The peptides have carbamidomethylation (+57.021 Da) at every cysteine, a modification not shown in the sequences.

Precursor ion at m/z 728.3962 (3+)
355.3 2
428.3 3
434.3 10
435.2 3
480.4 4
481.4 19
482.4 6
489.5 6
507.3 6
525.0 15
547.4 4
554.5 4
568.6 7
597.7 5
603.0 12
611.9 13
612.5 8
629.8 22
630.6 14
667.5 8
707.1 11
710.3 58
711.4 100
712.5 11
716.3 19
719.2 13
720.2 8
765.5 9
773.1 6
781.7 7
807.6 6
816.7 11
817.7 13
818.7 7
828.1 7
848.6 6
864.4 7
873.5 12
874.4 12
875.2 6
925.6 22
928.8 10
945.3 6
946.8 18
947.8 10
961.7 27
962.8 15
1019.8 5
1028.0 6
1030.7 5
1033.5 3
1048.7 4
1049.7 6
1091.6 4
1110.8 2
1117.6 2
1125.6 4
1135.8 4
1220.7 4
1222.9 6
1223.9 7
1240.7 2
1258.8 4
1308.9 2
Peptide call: SGFFISKASPLSPVDLATFAK
Probability: 0.99
Elemental formula: C103H159N23O29; Monoisotopic mass: 2182.1674 Da; Matched intensity: 42%; Bond coverage: 8 of 20
Peak annotations:
y9^2: 481.4
y10^2: 525.0
b11^2: 568.6
b12-H2O^2: 603.0
b12^2: 611.9
y12^2: 629.8
b14^2: 710.3
y7: 765.5
y15^2: 773.1
y16^2: 816.7
y17^2: 873.5
b9: 925.6
y18^2: 946.8
y9: 961.7
y9+i: 962.8
y10-H2O: 1030.7
b11: 1135.8
b12: 1222.9
y12: 1258.8

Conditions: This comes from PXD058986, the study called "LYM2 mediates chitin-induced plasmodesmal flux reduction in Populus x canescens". Material from Populus tremula x Populus alba was analysed. The study asks whether poplar LYM2 paralogs and PcLYM2-2 splice variants are made as proteins and bind chitin. Leaf protein extracts of soil-grown grey poplar were enriched on chitin magnetic beads, and the pull-downs were separated by SDS-PAGE, digested in-gel and analysed by LC-MS/MS; there is no control group. Sample details: strain: INRA 717-1B4; material: leaf; extract: chitin bead affinity pull-down, SDS-PAGE gel slice in-gel tryptic digest. The digesting enzyme was trypsin. Run on LTQ Orbitrap Velos. Fragment m/z values are accurate only to about 0.5.